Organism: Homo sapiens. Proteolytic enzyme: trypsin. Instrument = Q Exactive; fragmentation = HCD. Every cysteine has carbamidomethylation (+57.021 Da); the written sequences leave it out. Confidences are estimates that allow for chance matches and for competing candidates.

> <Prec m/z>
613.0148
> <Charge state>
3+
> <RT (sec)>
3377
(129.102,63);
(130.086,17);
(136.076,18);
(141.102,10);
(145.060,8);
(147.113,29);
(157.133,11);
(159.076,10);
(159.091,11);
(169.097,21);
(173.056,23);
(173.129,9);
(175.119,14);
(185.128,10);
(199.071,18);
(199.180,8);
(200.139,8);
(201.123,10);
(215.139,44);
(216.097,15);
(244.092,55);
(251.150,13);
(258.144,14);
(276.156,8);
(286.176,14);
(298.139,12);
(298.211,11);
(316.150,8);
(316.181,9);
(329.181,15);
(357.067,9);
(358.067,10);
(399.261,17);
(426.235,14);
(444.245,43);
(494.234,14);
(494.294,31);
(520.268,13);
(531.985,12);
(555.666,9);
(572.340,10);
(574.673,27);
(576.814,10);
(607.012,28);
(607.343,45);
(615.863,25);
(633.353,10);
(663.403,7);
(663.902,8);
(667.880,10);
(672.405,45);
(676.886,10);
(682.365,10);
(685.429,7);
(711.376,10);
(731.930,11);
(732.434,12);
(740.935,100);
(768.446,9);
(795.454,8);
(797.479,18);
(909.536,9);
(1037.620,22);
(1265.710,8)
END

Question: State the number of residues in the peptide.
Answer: Peptide length = 16 residues.

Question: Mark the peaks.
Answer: 147.113 y1+, 276.156 y2+, 444.245 y4+, 572.340 y5+, 685.429 y6+, 615.863 y10++, 672.405 y11++, 740.935 y12++, 797.479 y13++, 531.985 y13+++, 555.666 y14+++, 574.673 y15+++, 173.056 b2+, 244.092 b3+, 494.234 b5+, 520.268 b9++, 576.814 b10++, 1265.710 b11+, 633.353 b11++, 129.102 y1-H2O+, 130.086 y1-NH3+, 258.144 y2-H2O+, 329.181 y3-H2O+, 426.235 y4-H2O+, 909.536 y8-H2O+, 663.403 y11-H2O++, 731.930 y12-H2O++, 145.060 a2+, 216.097 a3+, 607.012 precursor-H2O+++, 607.343 precursor-NH3+++, 141.102 int(PA-CO), 157.133 int(AI-CO), 169.097 int(PA), 185.128 int(AI), 251.150 int(IH), 298.139 int(PAE), 663.902 y11-H2O++ M+1, 732.434 y12-H2O++ M+1

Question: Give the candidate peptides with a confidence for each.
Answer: {"N(+0.98)GAIHIFREIIKPAEK": 0.98}